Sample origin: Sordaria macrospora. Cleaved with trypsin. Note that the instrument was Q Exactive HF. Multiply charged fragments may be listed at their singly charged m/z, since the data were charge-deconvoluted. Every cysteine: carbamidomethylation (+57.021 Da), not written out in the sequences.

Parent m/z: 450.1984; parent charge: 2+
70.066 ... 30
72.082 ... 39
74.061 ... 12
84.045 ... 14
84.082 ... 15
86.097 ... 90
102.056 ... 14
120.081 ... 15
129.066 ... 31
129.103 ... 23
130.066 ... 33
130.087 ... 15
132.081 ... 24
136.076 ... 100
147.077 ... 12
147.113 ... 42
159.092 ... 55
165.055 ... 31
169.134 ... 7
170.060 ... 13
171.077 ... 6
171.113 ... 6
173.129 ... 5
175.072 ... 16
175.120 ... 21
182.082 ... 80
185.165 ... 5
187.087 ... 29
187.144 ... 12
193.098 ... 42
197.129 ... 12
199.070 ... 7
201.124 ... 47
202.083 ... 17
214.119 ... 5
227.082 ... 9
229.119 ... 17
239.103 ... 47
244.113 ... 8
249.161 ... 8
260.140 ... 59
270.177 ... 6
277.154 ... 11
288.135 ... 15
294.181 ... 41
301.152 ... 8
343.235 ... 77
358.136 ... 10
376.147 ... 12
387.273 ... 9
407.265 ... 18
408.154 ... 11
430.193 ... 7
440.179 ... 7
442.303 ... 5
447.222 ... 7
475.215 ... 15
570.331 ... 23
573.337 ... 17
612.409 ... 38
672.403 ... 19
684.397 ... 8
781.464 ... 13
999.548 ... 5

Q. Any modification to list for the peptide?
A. Negative.

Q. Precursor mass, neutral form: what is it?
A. 898.382 Da, calculated as (m/z − 1.00728) × 2.

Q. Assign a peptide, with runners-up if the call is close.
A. SSSNVWGY
Chance of being right: 0.98

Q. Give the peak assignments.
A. {"V immonium": 72.08, "Y immonium": 136.08, "a2": 147.08, "W immonium": 159.09, "b2": 175.07, "y1": 182.08, "y2": 239.10, "internal SNV": 301.15, "b4-H2O": 358.14, "b4": 376.15, "a5": 447.22, "b5": 475.22}

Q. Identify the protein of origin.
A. Biotin carboxylase (SMACR_09567, A0A8S8ZG96), residues 474 to 481.

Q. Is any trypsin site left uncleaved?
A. None present.